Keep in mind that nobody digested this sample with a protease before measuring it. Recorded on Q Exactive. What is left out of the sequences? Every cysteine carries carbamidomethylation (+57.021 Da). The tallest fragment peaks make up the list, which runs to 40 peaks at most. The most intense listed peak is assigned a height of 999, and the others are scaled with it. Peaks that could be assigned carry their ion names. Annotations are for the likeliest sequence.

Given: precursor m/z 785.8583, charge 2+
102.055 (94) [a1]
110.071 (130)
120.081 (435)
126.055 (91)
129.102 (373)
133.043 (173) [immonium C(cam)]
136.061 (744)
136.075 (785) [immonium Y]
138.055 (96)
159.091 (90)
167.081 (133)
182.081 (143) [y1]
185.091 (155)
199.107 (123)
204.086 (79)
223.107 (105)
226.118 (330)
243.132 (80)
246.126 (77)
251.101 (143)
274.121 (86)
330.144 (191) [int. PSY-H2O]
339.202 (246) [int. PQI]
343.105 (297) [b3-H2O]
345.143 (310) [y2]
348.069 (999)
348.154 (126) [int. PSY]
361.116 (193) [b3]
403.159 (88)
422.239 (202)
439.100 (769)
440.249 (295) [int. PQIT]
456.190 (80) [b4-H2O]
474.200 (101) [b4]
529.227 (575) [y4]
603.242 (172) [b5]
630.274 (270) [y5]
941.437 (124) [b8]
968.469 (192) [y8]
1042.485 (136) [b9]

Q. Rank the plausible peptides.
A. EACLEPQITPSYY
Certainty: 0.99
Other possibilities: none in contention

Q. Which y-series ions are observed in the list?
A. y1, y2, y4, y5 and y8.

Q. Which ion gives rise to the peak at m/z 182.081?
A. m/z 182.081 corresponds to y1, i.e. the last residue (Y), charge 1+.